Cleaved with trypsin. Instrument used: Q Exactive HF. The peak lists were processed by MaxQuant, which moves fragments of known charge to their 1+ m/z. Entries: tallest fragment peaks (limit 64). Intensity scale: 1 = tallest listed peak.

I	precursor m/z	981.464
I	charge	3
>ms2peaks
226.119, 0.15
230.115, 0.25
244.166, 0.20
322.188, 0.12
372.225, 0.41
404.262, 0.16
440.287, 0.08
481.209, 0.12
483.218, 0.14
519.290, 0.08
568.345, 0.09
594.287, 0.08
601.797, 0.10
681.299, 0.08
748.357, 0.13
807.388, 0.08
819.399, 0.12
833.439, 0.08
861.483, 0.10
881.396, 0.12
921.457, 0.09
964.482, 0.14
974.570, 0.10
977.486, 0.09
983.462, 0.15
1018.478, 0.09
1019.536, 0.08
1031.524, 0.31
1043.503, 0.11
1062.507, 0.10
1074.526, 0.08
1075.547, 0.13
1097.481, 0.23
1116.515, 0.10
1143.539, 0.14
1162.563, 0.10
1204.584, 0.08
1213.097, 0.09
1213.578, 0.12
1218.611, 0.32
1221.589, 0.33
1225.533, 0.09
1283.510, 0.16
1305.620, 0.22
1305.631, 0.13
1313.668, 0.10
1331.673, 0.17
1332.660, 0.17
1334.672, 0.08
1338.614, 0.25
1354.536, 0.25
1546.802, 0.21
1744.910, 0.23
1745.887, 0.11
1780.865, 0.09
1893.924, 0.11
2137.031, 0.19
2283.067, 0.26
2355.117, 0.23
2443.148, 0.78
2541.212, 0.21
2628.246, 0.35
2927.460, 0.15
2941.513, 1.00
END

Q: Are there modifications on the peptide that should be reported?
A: No, nothing to report.

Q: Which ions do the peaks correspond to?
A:
404.262	y3
519.290	y4
748.357	y6
819.399	y7
1097.481	y9
1225.533	y10
1338.614	y11
1780.865	y15
1893.924	y16
2137.031	y18
2355.117	y20
1221.589	y21(2+)
2541.212	y22
2628.246	y23
1305.620	y23-H2O(2+)
483.218	b5-H2O

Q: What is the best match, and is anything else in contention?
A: GQESVSAFNELSNQLLQDYANDDTRK 0.99

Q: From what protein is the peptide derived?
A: Utrophin isoform X1 (utrn, A0AC58INB8), residues 2479 to 2504.

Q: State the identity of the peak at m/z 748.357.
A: Ion: y6. m/z: 748.357. Corresponds to the last 6 residues (NDDTRK), charge 1+.

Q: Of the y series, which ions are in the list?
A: y3, y4, y6, y7, y9, y10, y11, y15, y16, y18, y20, y21, y22 and y23.

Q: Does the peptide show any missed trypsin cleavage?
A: missed=1; after R25.